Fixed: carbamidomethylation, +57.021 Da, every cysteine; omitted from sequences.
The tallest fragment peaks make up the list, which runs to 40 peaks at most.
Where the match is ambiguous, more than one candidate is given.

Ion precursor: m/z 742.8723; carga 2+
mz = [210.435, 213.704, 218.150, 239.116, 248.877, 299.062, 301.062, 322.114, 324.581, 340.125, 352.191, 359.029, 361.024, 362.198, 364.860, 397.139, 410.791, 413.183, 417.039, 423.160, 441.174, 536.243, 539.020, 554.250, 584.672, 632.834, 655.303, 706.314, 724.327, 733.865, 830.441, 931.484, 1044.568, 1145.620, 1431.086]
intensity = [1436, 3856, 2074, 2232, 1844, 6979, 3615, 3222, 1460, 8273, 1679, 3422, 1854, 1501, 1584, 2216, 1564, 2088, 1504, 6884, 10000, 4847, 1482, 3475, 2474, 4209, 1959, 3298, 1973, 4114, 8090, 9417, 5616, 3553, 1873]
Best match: SDHTLTSPGGGGK(lac)AK 30%; alternatively something else 70%
Measured neutral mass: 1483.730 Da
Fragment ions:
| m/z | ion |
|---|---|
| 218.150 | y2 |
| 830.441 | y9 |
| 931.484 | y10 |
| 1044.568 | y11 |
| 1145.620 | y12 |
| 340.125 | b3 |
| 441.174 | b4 |
| 554.250 | b5 |
| 655.303 | b6 |
| 632.834 | y13-H2O++ |
| 322.114 | b3-H2O |
| 423.160 | b4-H2O |
| 536.243 | b5-H2O |
| 724.327 | b7-H2O |
| 733.865 | parent-H2O++ |
| 239.116 | internal HT |

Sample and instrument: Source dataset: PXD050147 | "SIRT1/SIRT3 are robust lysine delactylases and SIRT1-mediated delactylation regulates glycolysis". The origin of the sample is Homo sapiens. Experimental condition: strain: HepG2; material: cells; health: hepatoblastoma; genotype: wild type; extract: lysine lactylation peptide enrichment (pan anti-Kla). Proteins were digested with trypsin. Instrument used: Q Exactive HF. Fragmentation used: HCD.